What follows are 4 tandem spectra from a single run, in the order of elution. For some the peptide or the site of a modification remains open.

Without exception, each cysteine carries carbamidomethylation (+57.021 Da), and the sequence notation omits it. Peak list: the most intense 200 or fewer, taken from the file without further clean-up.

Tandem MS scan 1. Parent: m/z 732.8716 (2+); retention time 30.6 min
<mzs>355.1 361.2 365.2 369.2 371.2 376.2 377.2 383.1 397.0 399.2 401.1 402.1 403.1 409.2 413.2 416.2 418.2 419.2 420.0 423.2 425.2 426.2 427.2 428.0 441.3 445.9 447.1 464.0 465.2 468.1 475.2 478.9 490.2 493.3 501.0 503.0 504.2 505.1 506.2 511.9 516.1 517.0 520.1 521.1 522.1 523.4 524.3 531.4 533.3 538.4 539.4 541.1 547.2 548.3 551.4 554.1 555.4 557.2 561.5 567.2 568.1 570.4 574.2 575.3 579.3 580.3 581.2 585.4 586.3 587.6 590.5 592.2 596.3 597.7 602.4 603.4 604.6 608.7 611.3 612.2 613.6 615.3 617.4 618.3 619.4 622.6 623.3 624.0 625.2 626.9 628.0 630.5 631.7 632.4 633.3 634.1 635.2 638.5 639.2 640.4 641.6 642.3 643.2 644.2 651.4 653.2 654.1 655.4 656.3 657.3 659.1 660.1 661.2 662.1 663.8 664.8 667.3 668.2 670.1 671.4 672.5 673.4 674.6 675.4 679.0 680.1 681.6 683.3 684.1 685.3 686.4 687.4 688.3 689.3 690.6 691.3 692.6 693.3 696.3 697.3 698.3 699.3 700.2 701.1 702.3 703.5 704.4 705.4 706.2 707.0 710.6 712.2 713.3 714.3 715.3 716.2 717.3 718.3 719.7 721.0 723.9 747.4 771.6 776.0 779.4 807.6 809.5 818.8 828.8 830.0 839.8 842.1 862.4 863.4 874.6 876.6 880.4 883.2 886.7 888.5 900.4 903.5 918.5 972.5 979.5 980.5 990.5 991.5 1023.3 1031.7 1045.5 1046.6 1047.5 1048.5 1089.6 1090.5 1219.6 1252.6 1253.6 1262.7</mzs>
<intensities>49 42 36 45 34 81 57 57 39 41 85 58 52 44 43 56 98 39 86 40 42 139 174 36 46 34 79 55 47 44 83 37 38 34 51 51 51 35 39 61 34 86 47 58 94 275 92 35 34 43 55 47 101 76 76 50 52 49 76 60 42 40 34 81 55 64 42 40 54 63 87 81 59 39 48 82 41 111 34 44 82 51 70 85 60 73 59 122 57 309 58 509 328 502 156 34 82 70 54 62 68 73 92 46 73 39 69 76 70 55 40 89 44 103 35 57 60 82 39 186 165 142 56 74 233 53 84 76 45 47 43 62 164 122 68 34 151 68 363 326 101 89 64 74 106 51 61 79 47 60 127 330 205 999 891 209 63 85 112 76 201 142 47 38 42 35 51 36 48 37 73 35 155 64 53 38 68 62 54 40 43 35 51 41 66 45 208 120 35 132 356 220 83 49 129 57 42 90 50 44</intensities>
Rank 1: VLYVQDSLEGDAR
Confidence: probable, 90%
Close rivals: none found
Molecular formula: C63H101N17O23
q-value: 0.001
Order taken from the database: V1-L2, A12-R13
What each peak is: 361.2: y3 | 376.2: b3 | 401.1: y4-17 | 418.2: y4 | 419.2: y4 iso1 | 475.2: b4 | 547.2: y5 | 575.3: a5 | 603.4: b5 | 626.9: y11(2+) | 660.1: y6 | 661.2: y6 iso1 | 718.3: b6 | 723.9: p-18(2+) | 747.4: y7 | 862.4: y8 | 863.4: y8 iso1 | 918.5: b8 | 990.5: y9 | 991.5: y9 iso1 | 1089.6: y10 | 1090.5: y10 iso1 | 1219.6: b11 | 1252.6: y11 | 1253.6: y11 iso1

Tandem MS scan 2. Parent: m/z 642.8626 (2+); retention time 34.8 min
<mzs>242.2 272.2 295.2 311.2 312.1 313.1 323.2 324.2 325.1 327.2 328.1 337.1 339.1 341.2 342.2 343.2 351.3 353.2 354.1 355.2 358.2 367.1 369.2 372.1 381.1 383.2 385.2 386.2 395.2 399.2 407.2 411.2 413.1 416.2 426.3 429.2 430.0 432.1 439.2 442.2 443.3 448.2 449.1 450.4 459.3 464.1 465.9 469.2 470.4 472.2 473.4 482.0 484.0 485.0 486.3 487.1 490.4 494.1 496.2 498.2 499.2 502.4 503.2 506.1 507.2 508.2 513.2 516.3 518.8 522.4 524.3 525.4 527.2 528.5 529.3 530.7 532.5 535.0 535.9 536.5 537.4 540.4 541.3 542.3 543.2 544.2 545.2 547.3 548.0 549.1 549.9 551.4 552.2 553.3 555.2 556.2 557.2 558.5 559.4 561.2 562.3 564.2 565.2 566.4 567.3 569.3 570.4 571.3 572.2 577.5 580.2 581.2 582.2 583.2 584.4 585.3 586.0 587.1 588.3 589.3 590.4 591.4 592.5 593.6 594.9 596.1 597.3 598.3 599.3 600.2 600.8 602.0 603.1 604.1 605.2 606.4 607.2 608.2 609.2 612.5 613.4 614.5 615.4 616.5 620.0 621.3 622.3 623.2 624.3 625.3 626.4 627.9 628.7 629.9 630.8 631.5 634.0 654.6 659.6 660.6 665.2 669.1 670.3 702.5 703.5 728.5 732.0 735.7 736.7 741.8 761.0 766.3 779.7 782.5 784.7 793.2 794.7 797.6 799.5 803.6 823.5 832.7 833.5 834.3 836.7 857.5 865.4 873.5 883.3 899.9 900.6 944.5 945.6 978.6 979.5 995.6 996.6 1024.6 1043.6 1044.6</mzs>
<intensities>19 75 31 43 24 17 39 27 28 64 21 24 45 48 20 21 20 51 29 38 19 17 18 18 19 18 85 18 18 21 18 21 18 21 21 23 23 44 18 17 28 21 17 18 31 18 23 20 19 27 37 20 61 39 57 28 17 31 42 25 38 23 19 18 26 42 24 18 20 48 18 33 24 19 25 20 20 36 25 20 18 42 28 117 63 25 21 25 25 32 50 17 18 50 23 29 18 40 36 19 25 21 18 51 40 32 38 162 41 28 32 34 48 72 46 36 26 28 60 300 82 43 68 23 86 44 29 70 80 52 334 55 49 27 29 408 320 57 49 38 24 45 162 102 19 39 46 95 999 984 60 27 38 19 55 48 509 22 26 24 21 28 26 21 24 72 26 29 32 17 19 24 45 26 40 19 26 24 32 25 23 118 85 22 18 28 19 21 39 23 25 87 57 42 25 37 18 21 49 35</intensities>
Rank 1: QLVSELETLPR
Confidence: probable, 90%
Close rivals: none found
Molecular formula: C56H97N15O19
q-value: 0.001
Order taken from the database: Q1-L2, P10-R11
What each peak is: 272.2: y2 | 323.2: b3-18 | 341.2: b3 | 385.2: y3 | 386.2: y3 iso1 | 486.3: y4 | 615.4: y5 | 634.0: p-18(2+) | 728.5: y6 | 799.5: b7 | 857.5: y7 | 944.5: y8 | 945.6: y8 iso1 | 995.6: b9-18 | 1043.6: y9 | 1044.6: y9 iso1

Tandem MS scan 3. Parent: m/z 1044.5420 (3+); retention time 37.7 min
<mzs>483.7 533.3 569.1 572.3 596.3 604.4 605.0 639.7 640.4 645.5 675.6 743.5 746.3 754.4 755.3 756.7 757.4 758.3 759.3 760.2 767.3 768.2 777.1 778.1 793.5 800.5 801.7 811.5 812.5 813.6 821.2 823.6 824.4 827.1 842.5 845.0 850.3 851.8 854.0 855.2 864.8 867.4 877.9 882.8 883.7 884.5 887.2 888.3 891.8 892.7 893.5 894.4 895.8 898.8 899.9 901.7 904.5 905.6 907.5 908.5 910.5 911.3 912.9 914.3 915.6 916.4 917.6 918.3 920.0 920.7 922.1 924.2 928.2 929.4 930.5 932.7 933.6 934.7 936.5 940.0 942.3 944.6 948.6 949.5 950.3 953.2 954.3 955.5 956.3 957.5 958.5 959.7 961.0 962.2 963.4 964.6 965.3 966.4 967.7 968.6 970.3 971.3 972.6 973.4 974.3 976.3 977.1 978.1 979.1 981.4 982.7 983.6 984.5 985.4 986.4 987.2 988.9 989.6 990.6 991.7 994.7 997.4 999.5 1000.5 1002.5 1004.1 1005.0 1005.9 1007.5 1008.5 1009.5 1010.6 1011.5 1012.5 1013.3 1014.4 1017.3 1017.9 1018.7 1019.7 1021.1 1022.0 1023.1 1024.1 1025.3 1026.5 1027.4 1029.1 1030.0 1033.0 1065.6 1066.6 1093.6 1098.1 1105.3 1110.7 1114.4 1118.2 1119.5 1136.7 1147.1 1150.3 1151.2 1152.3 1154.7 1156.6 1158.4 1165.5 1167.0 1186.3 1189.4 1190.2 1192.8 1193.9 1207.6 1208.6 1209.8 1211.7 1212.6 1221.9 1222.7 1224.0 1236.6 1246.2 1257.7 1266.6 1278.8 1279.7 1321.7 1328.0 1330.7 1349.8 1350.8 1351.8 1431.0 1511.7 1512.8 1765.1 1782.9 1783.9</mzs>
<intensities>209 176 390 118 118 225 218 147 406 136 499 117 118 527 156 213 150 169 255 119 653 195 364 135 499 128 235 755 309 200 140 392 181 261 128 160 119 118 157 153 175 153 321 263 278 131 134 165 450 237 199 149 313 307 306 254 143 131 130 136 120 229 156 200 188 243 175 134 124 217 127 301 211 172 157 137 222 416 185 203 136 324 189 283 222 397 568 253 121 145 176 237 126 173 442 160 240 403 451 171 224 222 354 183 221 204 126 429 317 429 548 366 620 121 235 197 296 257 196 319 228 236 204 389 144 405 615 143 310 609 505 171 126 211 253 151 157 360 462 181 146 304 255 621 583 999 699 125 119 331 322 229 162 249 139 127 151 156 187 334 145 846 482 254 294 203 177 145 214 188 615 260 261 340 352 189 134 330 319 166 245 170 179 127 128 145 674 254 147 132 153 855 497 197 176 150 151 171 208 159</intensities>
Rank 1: (ac)-AASKPVEAAVVAAAAPSSGSGVGGGGTAGPGTGGLPR
Confidence: possible, 55%
Close rivals: AASK(ac)PVEAAVVAAAAPSSGSGVGGGGTAGPGTGGLPR (unlikely, 35%)
What each peak is (best match): 569.1: b12(2+) | 596.3: b6 | 675.6: b15(2+) | 754.4: y8 | 755.3: y8 iso1 | 756.7: y19(2+) | 811.5: y9 | 812.5: y9 iso1 | 867.4: b9 | 963.4: y24(2+) | 966.4: b10 | 1065.6: b11 | 1066.6: b11 iso1 | 1136.7: b12 | 1154.7: y14 | 1207.6: b13 | 1208.6: b13 iso1 | 1211.7: y15 | 1266.6: b31(2+) | 1278.8: b14 | 1279.7: b14 iso1 | 1349.8: b15 | 1350.8: b15 iso1 | 1431.0: y34(2+) or b35(2+) | 1511.7: y19 | 1512.8: y19 iso1 | 1782.9: y22 | 1783.9: y22 iso1

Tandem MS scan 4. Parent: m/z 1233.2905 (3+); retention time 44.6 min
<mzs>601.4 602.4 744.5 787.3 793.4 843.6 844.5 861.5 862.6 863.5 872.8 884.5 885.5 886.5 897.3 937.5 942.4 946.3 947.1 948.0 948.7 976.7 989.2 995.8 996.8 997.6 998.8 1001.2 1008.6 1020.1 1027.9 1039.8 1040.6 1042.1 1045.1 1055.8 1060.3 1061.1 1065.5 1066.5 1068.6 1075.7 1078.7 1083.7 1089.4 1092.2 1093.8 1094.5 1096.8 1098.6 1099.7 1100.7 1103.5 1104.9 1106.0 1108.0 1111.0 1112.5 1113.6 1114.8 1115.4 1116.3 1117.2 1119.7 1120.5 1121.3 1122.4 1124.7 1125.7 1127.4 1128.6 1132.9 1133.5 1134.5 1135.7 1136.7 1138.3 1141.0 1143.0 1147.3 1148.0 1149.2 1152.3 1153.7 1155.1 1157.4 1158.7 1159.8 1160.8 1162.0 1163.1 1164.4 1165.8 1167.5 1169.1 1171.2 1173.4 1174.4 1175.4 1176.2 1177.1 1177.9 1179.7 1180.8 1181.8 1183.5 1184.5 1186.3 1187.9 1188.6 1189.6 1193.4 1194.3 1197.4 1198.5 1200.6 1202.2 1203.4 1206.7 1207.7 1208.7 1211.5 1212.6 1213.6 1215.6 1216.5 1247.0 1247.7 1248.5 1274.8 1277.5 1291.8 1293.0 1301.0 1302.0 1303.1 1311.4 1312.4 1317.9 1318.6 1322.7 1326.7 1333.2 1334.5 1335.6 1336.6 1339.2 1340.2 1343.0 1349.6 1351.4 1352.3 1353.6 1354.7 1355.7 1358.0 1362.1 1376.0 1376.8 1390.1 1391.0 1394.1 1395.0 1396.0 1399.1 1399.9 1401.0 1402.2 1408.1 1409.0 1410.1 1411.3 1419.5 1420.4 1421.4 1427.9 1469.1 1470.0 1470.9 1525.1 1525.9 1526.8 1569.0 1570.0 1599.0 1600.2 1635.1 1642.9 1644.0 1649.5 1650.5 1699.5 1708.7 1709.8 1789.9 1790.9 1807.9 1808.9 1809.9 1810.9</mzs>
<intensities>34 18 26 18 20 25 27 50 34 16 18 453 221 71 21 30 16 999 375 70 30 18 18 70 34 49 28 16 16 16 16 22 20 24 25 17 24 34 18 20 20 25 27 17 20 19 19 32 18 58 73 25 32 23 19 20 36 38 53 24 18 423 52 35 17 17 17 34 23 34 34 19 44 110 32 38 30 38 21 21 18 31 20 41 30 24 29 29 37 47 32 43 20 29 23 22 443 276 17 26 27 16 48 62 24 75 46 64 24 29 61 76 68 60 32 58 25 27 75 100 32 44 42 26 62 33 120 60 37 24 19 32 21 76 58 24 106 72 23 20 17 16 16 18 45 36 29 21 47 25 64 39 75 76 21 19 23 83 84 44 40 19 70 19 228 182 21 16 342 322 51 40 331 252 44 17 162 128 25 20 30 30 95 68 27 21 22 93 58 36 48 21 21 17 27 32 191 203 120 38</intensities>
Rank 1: TSLIM(ox)SLVSEEFPEEVPPRAEEITIPADVTPER
Confidence: confident, 99%
Close rivals: none found
Molecular formula: C162H261N39O57S
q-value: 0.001
Order taken from the database: T1-M5, S6-L7, P13-V16, P17-I23, P26-D28, V29-R33
What each peak is: 601.4: y5 | 602.4: y5 iso1 | 861.5: b8 | 862.6: b8 iso1 | 884.5: y8 | 885.5: y8 iso1 | 946.3: y17(2+) | 997.6: y9 | 998.8: y9 iso1 | 1098.6: y10 | 1173.4: y21(2+) | 1206.7: b11 | 1247.0: y22(2+) | 1311.4: y23(2+) | 1353.6: b12 | 1354.7: b12 iso1 | 1376.0: y24(2+) | 1408.1: b25(2+) | 1419.5: y25(2+) | 1469.1: y26(2+) | 1569.0: y28(2+) | 1807.9: b16 | 1808.9: b16 iso1

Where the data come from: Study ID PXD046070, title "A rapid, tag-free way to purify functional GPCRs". Source organism: Chlorocebus aethiops. A tag-free affinity method uses the G-protein alpha C-terminal peptide coupled to a resin to purify active GPCRs such as rhodopsin and the beta2 adrenergic receptor. Purified beta2AR-1D4 fractions were run on a gel, and two gel bands (the receptor band and a 75 kDa band) were excised and identified by mass spectrometry. The sample: material: affinity-purified beta2 adrenergic receptor fractions, gel band; treatment: Galpha C-terminal peptide affinity purification; fraction: upper gel band (75 kDa, fractions 6-8). Peptides were generated by digestion with trypsin. Measured on Orbitrap Fusion (CID). Expect fragment mass errors of up to 0.5 m/z.